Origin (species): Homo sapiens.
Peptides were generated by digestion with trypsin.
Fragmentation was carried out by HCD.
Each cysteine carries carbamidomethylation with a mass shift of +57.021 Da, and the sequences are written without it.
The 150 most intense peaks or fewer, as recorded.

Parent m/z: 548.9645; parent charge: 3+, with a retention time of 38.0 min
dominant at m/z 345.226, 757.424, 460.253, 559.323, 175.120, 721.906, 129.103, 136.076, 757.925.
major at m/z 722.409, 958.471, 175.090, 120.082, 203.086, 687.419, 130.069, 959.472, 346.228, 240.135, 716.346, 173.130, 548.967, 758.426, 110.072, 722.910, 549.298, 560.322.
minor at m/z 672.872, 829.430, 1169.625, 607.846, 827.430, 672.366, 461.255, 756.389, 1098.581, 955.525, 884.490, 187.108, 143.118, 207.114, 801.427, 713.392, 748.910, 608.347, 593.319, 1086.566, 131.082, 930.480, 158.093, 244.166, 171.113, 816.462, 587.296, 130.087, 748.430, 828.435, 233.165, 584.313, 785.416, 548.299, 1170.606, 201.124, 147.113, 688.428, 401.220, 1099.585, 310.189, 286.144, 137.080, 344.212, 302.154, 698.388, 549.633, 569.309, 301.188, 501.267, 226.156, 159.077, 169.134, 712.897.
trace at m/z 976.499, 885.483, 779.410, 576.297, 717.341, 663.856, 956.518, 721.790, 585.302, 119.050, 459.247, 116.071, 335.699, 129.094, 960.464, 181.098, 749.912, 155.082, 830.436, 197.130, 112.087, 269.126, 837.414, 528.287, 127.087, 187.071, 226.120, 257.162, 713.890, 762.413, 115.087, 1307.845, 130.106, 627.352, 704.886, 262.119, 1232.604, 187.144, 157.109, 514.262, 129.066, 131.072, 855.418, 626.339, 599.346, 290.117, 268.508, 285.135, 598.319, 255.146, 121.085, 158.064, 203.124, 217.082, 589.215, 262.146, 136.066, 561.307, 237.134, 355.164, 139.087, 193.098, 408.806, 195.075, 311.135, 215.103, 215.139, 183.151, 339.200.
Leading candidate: MAVERELEKVDAVR
Reliability: confident, 99%
Mods: none
Formula: C69H121N21O23S
Precursor mass error: +3.1 ppm
Explained intensity: 64%
Cleavages seen: 12 of 13
From protein: Peptidylprolyl isomerase domain and WD repeat-containing protein 1 (PPWD1, Q96BP3)
Location: 344-357
Organism: Homo sapiens
Observed mass: 1643.872 Da
Residues the ladder does not order: A12-V13
Fragment annotation:
* 345.226 = y3+
* 757.424 = y13++
* 460.253 = y4+
* 559.323 = y5+
* 175.120 = y1+
* 721.906 = y12++
* 757.925 = y13++ iso1
* 722.409 = y12++ iso1
* 958.471 = b8+
* 175.090 = a2+
* 203.086 = b2+
* 687.419 = y6+
* 959.472 = b8+ iso1
* 346.228 = y3+ iso1
* 716.346 = b6+
* 548.967 = p+++
* 758.426 = y13++ iso2
* 722.910 = y12++ iso2
* 549.298 = p+++ iso1
* 560.322 = y5+ iso1
* 672.872 = y11++ iso1
* 829.430 = b7+
* 607.846 = y10++
* 672.366 = y11++
* 461.255 = y4+ iso1
* 187.108 = internal VD-CO
* 143.118 = internal AV-CO
* 713.392 = y12-NH3++
* 748.910 = y13-NH3++
* 608.347 = y10++ iso1
* 593.319 = b10++
* 1086.566 = b9+
* 930.480 = a8+
* 158.093 = y1-NH3+
* 171.113 = internal AV
* 816.462 = y7+
* 587.296 = b5+
* 584.313 = b10-H2O++
* 688.428 = y6+ iso1
* 344.212 = y6++
* 302.154 = b3+
* 549.633 = p+++ iso2
* 159.077 = internal DA-CO
* 712.897 = y12-H2O++
* 663.856 = y11-NH3++
* 335.699 = y6-NH3++
* 830.436 = b7+ iso1
* 112.087 = immonium R-NH3
* 187.071 = internal DA
* 257.162 = y2-NH3+
* 713.890 = y12-NH3++ iso1
* 157.109 = y1-H2O+
* 514.262 = internal VERE
* 215.103 = internal VD